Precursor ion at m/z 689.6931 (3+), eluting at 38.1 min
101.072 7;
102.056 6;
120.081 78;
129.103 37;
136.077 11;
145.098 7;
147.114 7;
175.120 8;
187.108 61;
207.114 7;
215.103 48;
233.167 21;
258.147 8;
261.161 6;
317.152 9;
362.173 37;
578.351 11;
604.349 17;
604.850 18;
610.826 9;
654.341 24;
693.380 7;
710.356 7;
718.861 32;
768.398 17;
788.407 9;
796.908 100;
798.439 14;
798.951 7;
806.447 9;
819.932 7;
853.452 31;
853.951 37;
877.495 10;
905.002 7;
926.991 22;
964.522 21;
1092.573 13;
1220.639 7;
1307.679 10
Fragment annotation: 101.072 immonium Q, 102.056 immonium E, 120.081 immonium F, 129.103 y1-H2O, 147.114 y1, 187.108 a2, 215.103 b2, 233.167 int(FL-CO), 258.147 y2-NH3, 261.161 int(FL), 362.173 b3, 578.351 y4, 610.826 y11²⁺, 654.341 y12²⁺, 693.380 y5, 710.356 y13-NH3²⁺, 718.861 y13²⁺, 768.398 y14²⁺, 788.407 y15-NH3²⁺, 796.908 y15²⁺, 806.447 y6, 853.452 y16²⁺, 853.951 y16²⁺ iso1, 877.495 y7, 926.991 y17²⁺, 964.522 y8, 1092.573 y9, 1220.639 y11, 1307.679 y12
Assignment: DVFLGVESGAQSALDRFQK
Match confidence: high, 99%
Also possible: none found
Formula: C91H143N25O30
Theoretical neutral mass: 2066.0433 Da
Measured neutral mass: 2066.057 Da

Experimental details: This sample is of Desulfofundulus sp. TPOSR origin. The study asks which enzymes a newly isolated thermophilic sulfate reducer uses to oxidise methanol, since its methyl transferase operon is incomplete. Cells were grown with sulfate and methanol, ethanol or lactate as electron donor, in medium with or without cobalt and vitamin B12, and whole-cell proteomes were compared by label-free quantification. Sample details: strain: TPOSR (DSM 110707); genome: GCF_011393055.1; material: cells; treatment: lactate (20 mM) as electron donor; time: mid-exponential phase. The sample was digested using trypsin. Acquired on Orbitrap Exploris 480 with HCD.